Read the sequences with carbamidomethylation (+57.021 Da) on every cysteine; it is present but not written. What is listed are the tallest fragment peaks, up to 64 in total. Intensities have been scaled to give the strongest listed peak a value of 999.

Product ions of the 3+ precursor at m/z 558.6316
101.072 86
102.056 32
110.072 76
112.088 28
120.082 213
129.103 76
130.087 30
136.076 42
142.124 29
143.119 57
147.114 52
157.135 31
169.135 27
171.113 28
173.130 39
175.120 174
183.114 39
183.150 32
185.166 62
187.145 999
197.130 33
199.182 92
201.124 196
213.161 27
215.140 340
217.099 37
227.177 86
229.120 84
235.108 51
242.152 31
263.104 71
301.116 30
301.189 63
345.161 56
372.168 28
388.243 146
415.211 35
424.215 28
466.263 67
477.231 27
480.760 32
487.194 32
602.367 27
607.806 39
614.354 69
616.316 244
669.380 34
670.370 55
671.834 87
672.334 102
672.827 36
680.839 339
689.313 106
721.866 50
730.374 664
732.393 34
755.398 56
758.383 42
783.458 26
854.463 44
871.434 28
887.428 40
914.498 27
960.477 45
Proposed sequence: TLVENGEMILADGRR - probable, 90%
PTMs: none | Protein match: von Willebrand factor A domain-containing protein 8 (VWA8, A3KMH1) | Species: Homo sapiens | Observed mass: 1672.873 Da | Residues whose order the peaks leave open: T1-L2, N5-E7, M8-D12, G13-R14
Peak assignments:
* 102.056 = Imm-E
* 112.088 = Imm-R-NH3
* 175.120 = y1
* 185.166 = internal-LV-CO
* 187.145 = a2
* 197.130 = b2-H2O
* 199.182 = internal-IL-CO
* 201.124 = internal-VE-CO
* 213.161 = internal-LV
* 215.140 = b2
* 227.177 = internal-IL
* 229.120 = internal-VE
* 301.116 = internal-ENG
* 388.243 = y3
* 466.263 = y8^2
* 607.806 = y11-NH3^2
* 616.316 = y11^2
* 669.380 = y6-H2O
* 670.370 = y6-NH3
* 671.834 = y12-H2O^2
* 672.334 = y12-H2O^2+i
* 680.839 = y12^2
* 721.866 = y13-NH3^2
* 730.374 = y13^2
* 783.458 = y7-NH3
* 914.498 = y8-NH3

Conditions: Origin (species): Homo sapiens. Recorded for this sample: method: Q Exactive, LC-MS/MS. Protease used: trypsin. Fragmentation | HCD.